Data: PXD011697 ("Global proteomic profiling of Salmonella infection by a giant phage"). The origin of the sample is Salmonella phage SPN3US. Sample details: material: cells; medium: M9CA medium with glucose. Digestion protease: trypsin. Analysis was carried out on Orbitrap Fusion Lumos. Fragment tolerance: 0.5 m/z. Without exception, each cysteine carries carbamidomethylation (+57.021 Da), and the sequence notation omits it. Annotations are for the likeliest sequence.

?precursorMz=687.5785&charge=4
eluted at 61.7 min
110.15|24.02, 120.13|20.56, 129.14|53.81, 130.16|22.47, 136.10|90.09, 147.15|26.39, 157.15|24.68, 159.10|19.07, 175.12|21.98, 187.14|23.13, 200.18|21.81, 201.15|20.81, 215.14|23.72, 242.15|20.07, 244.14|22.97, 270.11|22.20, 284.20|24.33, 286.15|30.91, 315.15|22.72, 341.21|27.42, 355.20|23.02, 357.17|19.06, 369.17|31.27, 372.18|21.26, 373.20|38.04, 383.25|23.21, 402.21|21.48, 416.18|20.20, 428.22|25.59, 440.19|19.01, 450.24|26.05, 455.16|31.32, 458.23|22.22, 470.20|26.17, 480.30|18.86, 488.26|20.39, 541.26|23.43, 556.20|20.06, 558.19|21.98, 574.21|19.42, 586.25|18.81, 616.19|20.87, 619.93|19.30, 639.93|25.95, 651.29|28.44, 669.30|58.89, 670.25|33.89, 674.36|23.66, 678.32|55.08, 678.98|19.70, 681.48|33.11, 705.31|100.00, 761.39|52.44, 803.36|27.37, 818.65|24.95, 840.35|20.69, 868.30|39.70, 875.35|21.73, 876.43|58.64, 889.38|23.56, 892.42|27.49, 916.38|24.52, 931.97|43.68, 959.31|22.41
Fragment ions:
- 175.12: y1
- 450.24: y3
- 678.32: y5
- 639.93: y10^2
- 761.39: y13^2
- 876.43: y15^2
- 428.22: b4
- 705.31: b7
- 868.30: b8
- 556.20: b10^2
- 286.15: y2-17
- 574.21: b5-17
- 840.35: a8
- 157.15: b3^2 or y1-18
- 110.15: imm H
- 120.13: imm F
- 136.10: imm Y
Possible sequences:
1. VRGDYGGYQDDSGVHHLNVLDFQR, confident
Calculated monoisotopic mass: 2746.2848 Da | Error: +0.0 ppm | Backbone bonds with an ion: 10 of 23 | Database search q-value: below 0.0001 | Order taken from the database: V1-D4, Y5-G7, S12-V14, H15-V19, L20-D21, F22-Q23